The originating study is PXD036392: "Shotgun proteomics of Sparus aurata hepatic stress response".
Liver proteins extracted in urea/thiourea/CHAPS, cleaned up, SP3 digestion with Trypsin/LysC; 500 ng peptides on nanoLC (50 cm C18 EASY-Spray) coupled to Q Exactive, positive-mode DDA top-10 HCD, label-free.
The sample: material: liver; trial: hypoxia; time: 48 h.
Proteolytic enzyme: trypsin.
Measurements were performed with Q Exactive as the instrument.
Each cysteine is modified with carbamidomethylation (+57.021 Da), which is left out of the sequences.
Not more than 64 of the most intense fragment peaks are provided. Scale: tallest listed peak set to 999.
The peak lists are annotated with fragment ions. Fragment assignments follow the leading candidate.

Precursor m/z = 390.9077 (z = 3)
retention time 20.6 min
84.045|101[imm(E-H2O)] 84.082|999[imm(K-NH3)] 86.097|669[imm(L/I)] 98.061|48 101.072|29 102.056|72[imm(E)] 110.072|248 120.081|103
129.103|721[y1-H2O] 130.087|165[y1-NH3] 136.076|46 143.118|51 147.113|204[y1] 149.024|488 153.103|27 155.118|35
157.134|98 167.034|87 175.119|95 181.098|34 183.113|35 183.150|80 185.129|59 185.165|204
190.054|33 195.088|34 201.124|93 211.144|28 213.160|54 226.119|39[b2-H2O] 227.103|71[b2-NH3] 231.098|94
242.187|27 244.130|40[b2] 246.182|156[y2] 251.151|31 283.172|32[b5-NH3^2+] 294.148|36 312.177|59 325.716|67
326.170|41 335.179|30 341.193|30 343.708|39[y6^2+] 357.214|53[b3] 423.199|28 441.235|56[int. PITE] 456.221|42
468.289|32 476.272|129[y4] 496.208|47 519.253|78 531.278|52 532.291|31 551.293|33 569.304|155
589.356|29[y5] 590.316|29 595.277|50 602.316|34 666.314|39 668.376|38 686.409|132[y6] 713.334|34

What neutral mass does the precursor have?
1169.701 Da, calculated as (m/z − 1.00728) × 3.

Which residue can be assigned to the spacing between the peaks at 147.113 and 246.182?
A difference of 99.069 is observed; it matches valine (V), residue mass 99.068.

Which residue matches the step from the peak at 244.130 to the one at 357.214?
Difference 113.084, in line with leucine or isoleucine (L/I) (residue mass 113.084).

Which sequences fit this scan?
KDIKPITEVK, 99%